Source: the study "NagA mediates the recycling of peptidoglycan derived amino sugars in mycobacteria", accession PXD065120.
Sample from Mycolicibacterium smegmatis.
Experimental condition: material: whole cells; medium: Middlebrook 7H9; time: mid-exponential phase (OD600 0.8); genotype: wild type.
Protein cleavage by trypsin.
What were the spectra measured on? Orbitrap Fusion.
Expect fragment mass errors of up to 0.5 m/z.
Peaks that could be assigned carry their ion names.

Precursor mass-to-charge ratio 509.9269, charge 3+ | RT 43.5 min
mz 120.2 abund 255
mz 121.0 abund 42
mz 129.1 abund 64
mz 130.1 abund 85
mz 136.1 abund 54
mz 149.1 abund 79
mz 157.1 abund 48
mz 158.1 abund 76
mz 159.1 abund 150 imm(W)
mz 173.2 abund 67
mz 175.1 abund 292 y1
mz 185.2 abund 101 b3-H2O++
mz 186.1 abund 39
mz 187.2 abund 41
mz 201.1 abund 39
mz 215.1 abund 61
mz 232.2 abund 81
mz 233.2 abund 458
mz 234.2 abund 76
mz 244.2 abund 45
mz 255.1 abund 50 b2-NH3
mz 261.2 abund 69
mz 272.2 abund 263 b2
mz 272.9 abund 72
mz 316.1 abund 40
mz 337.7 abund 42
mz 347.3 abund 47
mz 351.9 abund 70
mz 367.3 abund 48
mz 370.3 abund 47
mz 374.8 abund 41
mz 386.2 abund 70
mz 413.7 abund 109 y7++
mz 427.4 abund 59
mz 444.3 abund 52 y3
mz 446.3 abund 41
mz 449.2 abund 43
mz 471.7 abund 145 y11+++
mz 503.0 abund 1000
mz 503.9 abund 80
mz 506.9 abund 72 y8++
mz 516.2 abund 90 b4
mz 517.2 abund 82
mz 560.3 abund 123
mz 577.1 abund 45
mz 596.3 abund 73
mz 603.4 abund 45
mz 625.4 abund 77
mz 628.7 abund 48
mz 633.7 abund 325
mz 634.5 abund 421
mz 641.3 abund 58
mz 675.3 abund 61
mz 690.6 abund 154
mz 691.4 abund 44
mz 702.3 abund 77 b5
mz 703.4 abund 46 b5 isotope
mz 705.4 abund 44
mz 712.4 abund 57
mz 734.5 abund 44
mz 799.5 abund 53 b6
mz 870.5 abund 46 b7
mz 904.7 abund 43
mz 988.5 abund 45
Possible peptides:
* DRDEWPADVIRR (99%)
Modified residues: none; Theoretical neutral mass: 1526.7590 Da; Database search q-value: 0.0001; Protein match: Probable cytosol aminopeptidase (pepA, A0R069); Observed mass: 1526.759 Da